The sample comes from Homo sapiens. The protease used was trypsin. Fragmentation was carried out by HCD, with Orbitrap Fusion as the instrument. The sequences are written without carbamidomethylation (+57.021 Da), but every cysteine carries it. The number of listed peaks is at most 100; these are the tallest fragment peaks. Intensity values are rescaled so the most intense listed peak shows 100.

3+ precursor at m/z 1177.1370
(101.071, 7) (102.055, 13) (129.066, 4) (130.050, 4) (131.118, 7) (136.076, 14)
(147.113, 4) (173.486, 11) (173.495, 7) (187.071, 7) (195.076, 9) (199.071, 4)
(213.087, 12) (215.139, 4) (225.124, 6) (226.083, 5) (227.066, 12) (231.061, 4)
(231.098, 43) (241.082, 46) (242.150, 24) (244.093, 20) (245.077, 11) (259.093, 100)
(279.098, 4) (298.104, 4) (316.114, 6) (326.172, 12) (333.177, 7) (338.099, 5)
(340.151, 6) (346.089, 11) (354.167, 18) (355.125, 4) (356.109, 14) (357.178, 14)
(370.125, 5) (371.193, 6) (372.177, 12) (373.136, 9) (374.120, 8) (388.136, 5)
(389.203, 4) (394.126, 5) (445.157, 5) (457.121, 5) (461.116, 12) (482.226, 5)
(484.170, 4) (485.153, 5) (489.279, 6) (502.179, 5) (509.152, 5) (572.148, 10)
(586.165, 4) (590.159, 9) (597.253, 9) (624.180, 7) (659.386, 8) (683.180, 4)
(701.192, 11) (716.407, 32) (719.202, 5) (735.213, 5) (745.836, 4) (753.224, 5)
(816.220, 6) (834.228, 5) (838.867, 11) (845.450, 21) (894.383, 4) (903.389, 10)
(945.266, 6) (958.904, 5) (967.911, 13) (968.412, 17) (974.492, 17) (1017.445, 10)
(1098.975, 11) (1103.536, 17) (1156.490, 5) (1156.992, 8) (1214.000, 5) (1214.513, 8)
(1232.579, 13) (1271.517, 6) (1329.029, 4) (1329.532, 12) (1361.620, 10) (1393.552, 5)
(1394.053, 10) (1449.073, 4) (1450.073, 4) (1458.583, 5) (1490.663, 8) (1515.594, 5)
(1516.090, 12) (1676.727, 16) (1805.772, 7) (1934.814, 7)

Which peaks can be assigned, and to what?
y1 +K at 147.113 | y3 +GE at 333.177 | y4 +R at 489.279 | y6 +GL at 659.386 | y7 +G at 716.407 | y8 +E at 845.450 | y9 +E at 974.492 | y10 +E at 1103.536 | y11 +E at 1232.579 | y12 +E at 1361.620 | y13 +E at 1490.663 | y13²⁺ at 745.836 | y16 +GEE at 1805.772 | y16²⁺ at 903.389 | y17 +E at 1934.814 | y17²⁺ at 967.911 | y24²⁺ at 1393.552 | b3 +EIQ at 371.193 | y16-H2O²⁺ at 894.383 | y17-H2O²⁺ at 958.904 | y25-H2O²⁺ at 1449.073 | b2-H2O at 225.124 | b3-NH3 at 354.167 | b5-H2O at 597.253 | a1 at 102.055 | a2 at 215.139 | internal-EGG-H2O at 226.083 | internal-EGG at 244.093 | internal-EEG-H2O at 298.104 | internal-EEG at 316.114 | internal-DDD at 346.089 | internal-QDE-H2O at 355.125 | internal-DEE-H2O at 356.109 | internal-IQD at 357.178 | internal-EEE-H2O at 370.125 | internal-QDE at 373.136 | internal-DEE at 374.120 | internal-EEE at 388.136 | internal-DDY at 394.126 | internal-EEGE at 445.157 | internal-DDDD at 461.116 | internal-QDEE at 502.179 | internal-DDDY at 509.152 | immonium Q at 101.071 | immonium Y at 136.076 | y17²⁺+i at 968.412 | y24²⁺+i at 1394.053

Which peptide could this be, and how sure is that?
EIQDEEDDDDYVEEGEEEEEEEEGGLRGEK (95%)

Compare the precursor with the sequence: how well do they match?
Using the theoretical m/z of 1177.1346, one obtains an error of +2.0 ppm.

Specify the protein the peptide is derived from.
Acidic leucine-rich nuclear phosphoprotein 32 family member E (ANP32E, Q9BTT0), residues 225 to 254.